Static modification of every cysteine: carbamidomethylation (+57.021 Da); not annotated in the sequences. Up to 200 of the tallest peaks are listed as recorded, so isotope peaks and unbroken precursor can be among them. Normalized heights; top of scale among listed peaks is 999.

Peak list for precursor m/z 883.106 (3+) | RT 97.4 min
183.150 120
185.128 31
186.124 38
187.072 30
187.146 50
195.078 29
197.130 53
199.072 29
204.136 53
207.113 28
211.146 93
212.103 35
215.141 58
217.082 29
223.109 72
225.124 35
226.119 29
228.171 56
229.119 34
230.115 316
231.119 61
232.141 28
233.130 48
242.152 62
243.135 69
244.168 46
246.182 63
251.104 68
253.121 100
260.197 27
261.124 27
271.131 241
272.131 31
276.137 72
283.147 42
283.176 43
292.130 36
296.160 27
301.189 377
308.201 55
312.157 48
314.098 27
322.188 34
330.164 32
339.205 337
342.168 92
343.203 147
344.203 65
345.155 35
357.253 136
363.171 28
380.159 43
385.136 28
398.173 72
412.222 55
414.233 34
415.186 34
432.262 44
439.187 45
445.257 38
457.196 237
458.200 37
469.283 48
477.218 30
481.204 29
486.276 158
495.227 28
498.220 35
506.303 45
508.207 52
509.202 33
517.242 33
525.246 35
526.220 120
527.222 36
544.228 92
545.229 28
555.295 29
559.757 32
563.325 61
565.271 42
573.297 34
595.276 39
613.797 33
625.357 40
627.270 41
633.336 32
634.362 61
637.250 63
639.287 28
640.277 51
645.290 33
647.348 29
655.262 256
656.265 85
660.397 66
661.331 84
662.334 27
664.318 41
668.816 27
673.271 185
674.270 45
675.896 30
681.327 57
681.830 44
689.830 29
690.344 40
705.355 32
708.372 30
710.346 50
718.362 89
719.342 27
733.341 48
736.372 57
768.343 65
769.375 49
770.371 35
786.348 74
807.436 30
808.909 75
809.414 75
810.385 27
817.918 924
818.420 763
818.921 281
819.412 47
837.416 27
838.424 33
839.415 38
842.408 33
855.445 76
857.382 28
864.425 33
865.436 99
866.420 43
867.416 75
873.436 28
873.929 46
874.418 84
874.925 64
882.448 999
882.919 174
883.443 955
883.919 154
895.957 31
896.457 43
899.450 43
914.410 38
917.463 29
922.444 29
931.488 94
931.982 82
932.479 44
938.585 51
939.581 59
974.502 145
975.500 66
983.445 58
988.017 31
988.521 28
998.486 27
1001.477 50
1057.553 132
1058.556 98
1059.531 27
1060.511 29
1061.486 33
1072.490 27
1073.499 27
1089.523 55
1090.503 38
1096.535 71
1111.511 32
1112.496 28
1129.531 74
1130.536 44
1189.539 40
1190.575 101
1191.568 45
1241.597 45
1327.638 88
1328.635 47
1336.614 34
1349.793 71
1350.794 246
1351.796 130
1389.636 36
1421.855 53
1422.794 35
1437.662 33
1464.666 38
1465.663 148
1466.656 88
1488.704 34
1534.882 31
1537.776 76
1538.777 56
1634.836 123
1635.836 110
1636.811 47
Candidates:
1) [Acetyl]-LDADSEIAGVPPIHTDGPGEAGPYVK, probability 85%
Modified residues: acetylation on the N-terminus; Elemental formula: C117H179N29O41; Cleavages seen: 19 of 25; Neutral mass: 2646.296 Da; Order not shown by the fragments: L1-D2, P12-I13, P18-E20, P23-Y24, V25-K26
Fragment matches:
246.182: y2
506.303: y4
563.325: y5
634.362: y6
917.463: y9
974.502: y10
1089.523: y11
1190.575: y12
1327.638: y13
664.318: y13++
1537.776: y15
1634.836: y16
817.918: y16++
895.957: y18++
931.488: y19++
988.017: y20++
271.131: b2
342.168: b3
457.196: b4
544.228: b5
673.271: b6
786.348: b7
857.382: b8
914.410: b9
837.416: b16++
228.171: y2-H2O
1072.490: y11-NH3
808.909: y16-H2O++
253.121: b2-H2O
439.187: b4-H2O
526.220: b5-H2O
655.262: b6-H2O
768.343: b7-H2O
998.486: b20-H2O++
243.135: a2
183.150: internal-PI-CO
185.128: internal-IA
187.072: internal-DA
197.130: internal-VP
199.072: internal-SE-H2O
211.146: internal-PI
212.103: internal-GPG
217.082: internal-SE
226.119: internal-AGP
233.130: internal-PY-CO
242.152: internal-IAG
261.124: internal-PY
308.201: internal-PPI
445.257: internal-PPIH
661.331: internal-PPIHTD
272.131: b2 iso1
458.200: b4 iso1
527.222: b5-H2O iso1
545.229: b5 iso1
656.265: b6-H2O iso1
662.334: internal-PPIHTD iso1
674.270: b6 iso1
809.414: y16-H2O++ iso1
818.420: y16++ iso1
818.921: y16++ iso2
896.457: y18++ iso1
931.982: y19++ iso1
932.479: y19++ iso2
975.500: y10 iso1
988.521: y20++ iso1
1073.499: y11-NH3 iso1
1191.568: y12 iso1
1328.635: y13 iso1
1538.777: y15 iso1
1635.836: y16 iso1

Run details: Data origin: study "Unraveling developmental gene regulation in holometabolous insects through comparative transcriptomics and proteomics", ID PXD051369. Species sampled: Bombyx mori. Conditions of this sample: material: whole animal; time: egg, freshly laid (white); stage: egg. Proteolysis was carried out with trypsin. Spectra were acquired by HCD fragmentation; the instrument was Orbitrap Exploris 480.